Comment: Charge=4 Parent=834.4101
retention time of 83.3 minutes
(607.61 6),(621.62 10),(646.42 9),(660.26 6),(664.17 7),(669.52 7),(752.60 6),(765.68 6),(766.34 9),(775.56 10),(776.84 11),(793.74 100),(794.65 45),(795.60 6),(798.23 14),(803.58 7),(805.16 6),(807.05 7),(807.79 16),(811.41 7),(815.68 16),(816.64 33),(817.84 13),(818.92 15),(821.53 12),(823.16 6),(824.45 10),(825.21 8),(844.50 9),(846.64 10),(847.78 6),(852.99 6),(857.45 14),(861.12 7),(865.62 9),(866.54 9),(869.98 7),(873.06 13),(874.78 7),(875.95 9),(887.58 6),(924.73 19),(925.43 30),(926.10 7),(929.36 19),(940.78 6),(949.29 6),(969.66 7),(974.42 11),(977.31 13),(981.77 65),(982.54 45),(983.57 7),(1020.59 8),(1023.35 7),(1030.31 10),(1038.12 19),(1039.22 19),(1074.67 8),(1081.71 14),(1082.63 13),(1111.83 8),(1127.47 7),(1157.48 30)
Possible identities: no peptide assigned

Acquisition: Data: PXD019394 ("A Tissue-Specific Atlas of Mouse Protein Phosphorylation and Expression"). Sample species: Mus musculus. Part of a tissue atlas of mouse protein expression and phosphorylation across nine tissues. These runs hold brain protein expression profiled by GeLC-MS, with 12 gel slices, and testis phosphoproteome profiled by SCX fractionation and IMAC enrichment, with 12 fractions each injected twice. Conditions of this sample: run type: fraction series; material: brain; extract: whole proteome, in-gel tryptic digest; fraction: 4. Protein cleavage by trypsin. Fragmentation by CID; spectra measured on LTQ Orbitrap. Low-resolution MS/MS; allow 0.5 m/z on fragment masses.